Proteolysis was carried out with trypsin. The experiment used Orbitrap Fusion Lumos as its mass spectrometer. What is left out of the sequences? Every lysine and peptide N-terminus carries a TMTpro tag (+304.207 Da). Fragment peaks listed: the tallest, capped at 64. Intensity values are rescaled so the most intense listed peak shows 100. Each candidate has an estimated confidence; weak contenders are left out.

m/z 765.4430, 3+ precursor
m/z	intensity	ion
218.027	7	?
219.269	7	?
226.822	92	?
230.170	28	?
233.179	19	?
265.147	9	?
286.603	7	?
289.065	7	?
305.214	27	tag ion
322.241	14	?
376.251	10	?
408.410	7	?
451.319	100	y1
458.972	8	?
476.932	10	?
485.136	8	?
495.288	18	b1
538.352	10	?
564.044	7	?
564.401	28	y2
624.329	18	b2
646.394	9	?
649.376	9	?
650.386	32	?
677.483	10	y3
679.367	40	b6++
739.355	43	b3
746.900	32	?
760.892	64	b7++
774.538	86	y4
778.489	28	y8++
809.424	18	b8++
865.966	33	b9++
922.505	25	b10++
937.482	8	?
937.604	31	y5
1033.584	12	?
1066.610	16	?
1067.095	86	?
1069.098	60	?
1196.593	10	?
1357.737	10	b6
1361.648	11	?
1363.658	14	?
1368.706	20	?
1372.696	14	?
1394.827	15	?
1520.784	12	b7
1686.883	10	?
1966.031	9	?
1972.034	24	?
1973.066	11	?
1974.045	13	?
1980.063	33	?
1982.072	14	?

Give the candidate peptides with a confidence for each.
W[Trp->Kynurenin]EDGKEYPLIK
Assignment confidence: fairly confident

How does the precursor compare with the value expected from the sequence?
m/z calculated: 765.4453. Resulting error: -3.0 ppm.

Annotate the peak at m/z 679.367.
m/z 679.367 corresponds to b6++, i.e. the first 6 residues (WEDGKE), charge 2+.

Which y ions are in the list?
y1, y2, y3, y4, y5 and y8.

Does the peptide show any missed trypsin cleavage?
Uncut after K5; total 1.